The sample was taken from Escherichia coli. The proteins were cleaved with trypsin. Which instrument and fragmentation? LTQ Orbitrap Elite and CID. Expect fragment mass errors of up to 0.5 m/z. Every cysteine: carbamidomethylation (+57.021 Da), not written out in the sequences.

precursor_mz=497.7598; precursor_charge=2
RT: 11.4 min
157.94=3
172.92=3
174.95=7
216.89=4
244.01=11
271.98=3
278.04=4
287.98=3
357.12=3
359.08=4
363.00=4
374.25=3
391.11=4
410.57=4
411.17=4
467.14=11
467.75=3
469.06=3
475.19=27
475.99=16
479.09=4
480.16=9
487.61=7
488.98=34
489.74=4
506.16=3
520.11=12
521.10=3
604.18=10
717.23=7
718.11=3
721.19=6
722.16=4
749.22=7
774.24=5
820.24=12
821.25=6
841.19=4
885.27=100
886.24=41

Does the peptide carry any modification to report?
Nope.

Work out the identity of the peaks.
174.95 y1 | 374.25 y3 | 506.16 b4 | 749.22 b6 | 820.24 b7 | 157.94 y1-NH3 | 357.12 y3-NH3 | 604.18 b5-NH3 | 721.19 a6 | 821.25 b7+i

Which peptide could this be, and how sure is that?
YVSRDQAR [0.90]

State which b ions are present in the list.
b4, b6 and b7.

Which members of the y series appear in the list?
y1 and y3.

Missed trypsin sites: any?
Missed cleavage count: 1; located after R4.

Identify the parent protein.
Helicase (Z5901, A0A9Q6ZA68), residues 1649 to 1656.